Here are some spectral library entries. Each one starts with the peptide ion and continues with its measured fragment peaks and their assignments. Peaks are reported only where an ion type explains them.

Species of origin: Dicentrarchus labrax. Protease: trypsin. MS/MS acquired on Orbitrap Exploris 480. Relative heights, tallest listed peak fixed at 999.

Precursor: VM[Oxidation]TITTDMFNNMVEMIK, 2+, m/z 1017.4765
120.081 715 imm(F)
129.102 999 y1-H2O
130.086 137 y1-NH3
147.113 290 y1
183.113 129 b2-CH4SO
247.111 615 b2
260.196 111 y2
284.161 209 b3-CH4SO
330.148 483 b3-H2O
348.160 512 b3
443.231 199 b4-H2O
461.242 102 b4
520.285 208 y4
619.357 151 y5
750.384 134 y6
864.429 129 y7
978.478 167 y8
1125.545 228 y9
1256.587 216 y10
1371.620 248 y11
1472.673 281 y12
1573.704 501 y13
1686.777 142 y14
1787.853 174 y15
Posterior probability: 99%

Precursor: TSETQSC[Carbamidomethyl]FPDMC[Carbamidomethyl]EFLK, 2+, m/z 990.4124
120.081 81 imm(F)
129.102 66 y1-H2O
130.086 65 y1-NH3
133.043 32 imm(C(cam))
147.113 105 y1
161.092 95 a2
171.076 147 b2-H2O
185.092 47 internal PD-CO
189.087 154 b2
199.071 55 internal SE-H2O
212.103 42 internal TQ-H2O
213.087 106 internal PD
216.097 38 internal QS
217.081 53 internal SE
230.113 174 internal TQ
248.071 33 internal SC[Carbamidomethyl]
260.197 73 y2
290.080 28 internal C[Carbamidomethyl]E
299.135 35 internal TQS-H2O
300.119 277 b3-H2O
317.146 56 internal TQS
318.129 140 b3
341.145 61 internal ETQ-H2O
344.125 24 internal PDM
359.157 22 internal ETQ
376.127 21 internal QSC[Carbamidomethyl]
401.167 137 b4-H2O
407.265 89 y3
419.178 128 b4
437.147 40 internal C[Carbamidomethyl]EF
446.189 24 internal SETQ
477.178 22 internal TQSC[Carbamidomethyl]
504.155 33 internal PDMC[Carbamidomethyl]
529.229 60 b5-H2O
536.308 67 y4
547.239 50 b5
616.260 37 b6-H2O
633.197 90 internal PDMC[Carbamidomethyl]E
696.339 139 y5
772.322 29 y12-H2O 2+
776.290 27 b7-H2O
780.269 133 internal PDMC[Carbamidomethyl]EF
827.379 200 y6
923.353 34 b8-H2O
942.405 76 y7
1021.454 30 y8-H2O
1039.458 999 y8
1186.527 360 y9
1329.530 29 y10-NH3
1346.559 270 y10
1433.592 492 y11
1543.625 21 y12-H2O
1544.628 99 y12-NH3
1561.656 71 y12
1662.702 53 y13
Posterior probability: 99%

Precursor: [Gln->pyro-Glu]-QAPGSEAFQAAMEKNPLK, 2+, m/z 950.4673
120.081 306 imm(F)
129.102 596 y1-H2O
130.086 175 y1-NH3
147.113 411 y1
155.082 127 a2
224.103 168 internal PGS-H2O
242.114 153 internal PGS
280.131 91 b3
337.152 137 b4
357.249 471 y3
371.154 498 internal PGSE
406.174 122 b5-H2O
424.182 246 b5
442.192 569 internal PGSEA
471.292 243 y4
535.212 230 b6-H2O
553.227 224 b6
599.390 190 y5
624.259 369 b7
728.435 184 y6
771.342 156 b8
773.396 182 y14-H2O 2+
850.440 103 y16-H2O 2+
850.936 155 y16-NH3 2+
859.442 999 y16 2+
930.512 487 y8
970.423 215 b10
1001.543 656 y9
1112.586 178 y10-NH3
1129.599 385 y10
1276.668 514 y11
1347.702 354 y12
1476.745 102 y13
1477.761 129 y13 13C
1543.690 200 b15
Posterior probability: 99%

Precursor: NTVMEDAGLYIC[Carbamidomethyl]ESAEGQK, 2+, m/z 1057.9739
129.102 232 y1-H2O
130.086 99 y1-NH3
133.043 143 imm(C(cam))
136.076 425 imm(Y)
147.113 185 y1
188.103 220 a2
198.087 363 b2-H2O
216.098 764 b2
231.117 109 internal VM
244.095 61 internal DAG
261.092 135 internal ME
287.172 149 a3
297.156 602 b3-H2O
315.166 696 b3
332.194 275 y3
357.177 70 internal DAGL
360.159 65 internal VME
376.118 160 internal MED
446.209 102 b4
461.234 142 y4
475.188 89 internal VMED
532.274 198 y5
557.240 87 b5-H2O
558.226 62 b5-NH3
575.254 72 b5
619.306 320 y6
690.276 91 b6
748.350 220 y7
800.329 89 b8-H2O
801.313 174 b8-NH3
908.375 704 y8
914.409 69 b9-NH3
931.432 123 b9
1021.460 682 y9
1166.506 89 y10-H2O
1184.526 999 y10
1297.626 247 y11
1354.634 824 y12
1425.675 323 y13
1540.690 406 y14
1651.741 90 y15-H2O
1669.754 375 y15
1800.786 319 y16
Posterior probability: 99%

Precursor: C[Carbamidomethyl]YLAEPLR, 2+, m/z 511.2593
133.043 58 a1
136.076 95 imm(Y)
157.109 20 y1-H2O
158.092 67 y1-NH3
175.119 999 y1
296.106 232 a2
324.101 65 b2
368.231 24 y3-NH3
385.256 75 y3
437.183 27 b3
502.256 11 parent-H2O 2+
502.743 13 parent-NH3 2+
514.299 36 y4
585.335 147 y5
698.419 217 y6
861.483 26 y7
Posterior probability: 99%

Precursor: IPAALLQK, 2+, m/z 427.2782
129.102 110 y1-H2O
130.086 47 y1-NH3
141.102 137 internal PA-CO
147.113 101 y1
169.097 133 internal PA
183.149 68 a2
211.144 46 b2
240.134 120 internal PAA
242.150 22 internal LQ
256.166 46 internal AAL
257.161 37 y2-H2O
258.144 53 y2-NH3
275.171 68 y2
282.181 14 b3
298.213 11 internal ALL
325.223 29 a4
353.218 149 b4
362.226 22 y7-NH3 2+
369.249 29 internal AALL
370.736 999 y7 2+
388.256 69 y3
438.309 35 a5
466.302 97 b5
483.327 16 y4-H2O
501.341 53 y4
572.376 235 y5
594.358 42 internal PAALLQ
643.413 372 y6
740.466 332 y7
Posterior probability: 99%